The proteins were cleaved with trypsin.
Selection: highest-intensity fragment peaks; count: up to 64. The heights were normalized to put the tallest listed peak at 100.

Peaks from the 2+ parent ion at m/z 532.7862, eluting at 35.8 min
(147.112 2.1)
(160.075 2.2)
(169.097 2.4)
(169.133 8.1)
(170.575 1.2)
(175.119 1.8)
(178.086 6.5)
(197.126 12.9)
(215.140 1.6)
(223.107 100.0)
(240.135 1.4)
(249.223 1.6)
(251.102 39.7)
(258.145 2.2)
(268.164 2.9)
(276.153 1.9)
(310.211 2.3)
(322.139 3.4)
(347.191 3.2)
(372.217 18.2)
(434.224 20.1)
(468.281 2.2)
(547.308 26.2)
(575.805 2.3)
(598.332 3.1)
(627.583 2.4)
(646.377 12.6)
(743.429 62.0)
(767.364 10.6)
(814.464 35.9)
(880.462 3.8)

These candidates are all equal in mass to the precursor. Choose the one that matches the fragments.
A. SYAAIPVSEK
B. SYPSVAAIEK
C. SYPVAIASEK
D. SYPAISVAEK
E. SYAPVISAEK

SYAPVISAEK, option E.

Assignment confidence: 99%
Peaks accounted for:
a(2)+ 223.107
y(7)+ 743.429
b(2)+ 251.102
y(8)+ 814.464
y(5)+ 547.308
y(4)+ 434.224
y(7)++ 372.217
PV internal 197.126
y(6)+ 646.377
PV-CO internal 169.133
b(3)+ 322.139
y(3)+ 347.191
APV internal 268.164
AP internal 169.097
PVI internal 310.211
PVISA internal 468.281
y(2)-H2O+ 258.145
y(1)+ 147.112
y(2)+ 276.153